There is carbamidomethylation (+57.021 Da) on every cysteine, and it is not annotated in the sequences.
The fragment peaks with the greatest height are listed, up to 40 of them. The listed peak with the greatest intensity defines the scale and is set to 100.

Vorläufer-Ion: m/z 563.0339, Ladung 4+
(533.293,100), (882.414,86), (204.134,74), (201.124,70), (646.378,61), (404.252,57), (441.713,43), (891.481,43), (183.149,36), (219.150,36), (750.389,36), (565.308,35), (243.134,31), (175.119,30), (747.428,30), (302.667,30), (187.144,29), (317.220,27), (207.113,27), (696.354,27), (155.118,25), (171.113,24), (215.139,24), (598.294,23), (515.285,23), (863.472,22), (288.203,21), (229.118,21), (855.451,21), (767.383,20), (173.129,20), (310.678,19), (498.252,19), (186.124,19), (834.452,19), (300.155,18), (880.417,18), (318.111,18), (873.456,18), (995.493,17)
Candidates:
1. KHDALMADIEAYGSTIESLGK (confidence 99%)
PTMs: none; Calculated monoisotopic mass: 2248.1045 Da; Precursor error: +0.9 ppm; Matched intensity: 76%; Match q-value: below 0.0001; Source protein: Spectrin alpha actinin (EmuJ_000151600, A0A087VZH0); Taxon: Echinococcus multilocularis; Measured neutral mass: 2248.106 Da; Order not shown by the fragments: K1-L5, E10-A11, G20-K21
Peak labels: {"171.113": "int. LG", "173.129": "int. SL-CO", "186.124": "y2-H2O", "187.144": "int. TI-CO", "201.124": "int. SL", "204.134": "y2", "215.139": "int. TI", "229.118": "int. DI", "243.134": "int. IE", "300.155": "int. DAL", "317.220": "y3", "318.111": "int. MAD", "404.252": "y4", "441.713": "b8^2", "498.252": "b9^2", "515.285": "y5-H2O", "533.293": "y5", "565.308": "b5", "598.294": "b11^2", "646.378": "y6", "696.354": "b6", "747.428": "y7", "767.383": "b7", "834.452": "y8", "873.456": "y9-H2O", "882.414": "b8", "891.481": "y9", "995.493": "b9"}

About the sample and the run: Organism(s): Echinococcus multilocularis. Experimental condition: material: metacestode vesicle tissue; method: nanoLC C18, Q Exactive, data-dependent label-free. Digestion enzyme: trypsin. These are HCD spectra.